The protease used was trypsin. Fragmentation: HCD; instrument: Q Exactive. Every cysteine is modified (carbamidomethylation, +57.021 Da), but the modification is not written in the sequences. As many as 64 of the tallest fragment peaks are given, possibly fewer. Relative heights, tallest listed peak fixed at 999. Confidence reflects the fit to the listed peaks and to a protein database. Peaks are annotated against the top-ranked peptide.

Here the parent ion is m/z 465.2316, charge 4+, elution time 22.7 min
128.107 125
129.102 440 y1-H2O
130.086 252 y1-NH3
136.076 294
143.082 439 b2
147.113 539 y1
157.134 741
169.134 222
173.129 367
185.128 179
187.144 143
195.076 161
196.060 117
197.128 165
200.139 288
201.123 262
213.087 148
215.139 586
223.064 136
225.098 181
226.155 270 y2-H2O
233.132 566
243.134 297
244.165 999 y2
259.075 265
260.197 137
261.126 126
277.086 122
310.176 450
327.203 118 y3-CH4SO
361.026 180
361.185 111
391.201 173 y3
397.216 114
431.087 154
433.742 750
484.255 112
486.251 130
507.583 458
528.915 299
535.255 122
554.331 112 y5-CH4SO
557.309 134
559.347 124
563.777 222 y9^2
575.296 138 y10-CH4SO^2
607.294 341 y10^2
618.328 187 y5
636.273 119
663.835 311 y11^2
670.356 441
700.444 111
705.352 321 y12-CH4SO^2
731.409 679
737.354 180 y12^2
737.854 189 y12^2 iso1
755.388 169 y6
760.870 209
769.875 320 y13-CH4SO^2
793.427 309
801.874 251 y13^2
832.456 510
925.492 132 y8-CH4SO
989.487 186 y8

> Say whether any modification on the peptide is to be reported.
Yes. The peptide carries the following: oxidation on M5 and oxidation on M14.

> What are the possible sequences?
AAIEM(ox)LSHSFHNLM(ox)PK - 0.99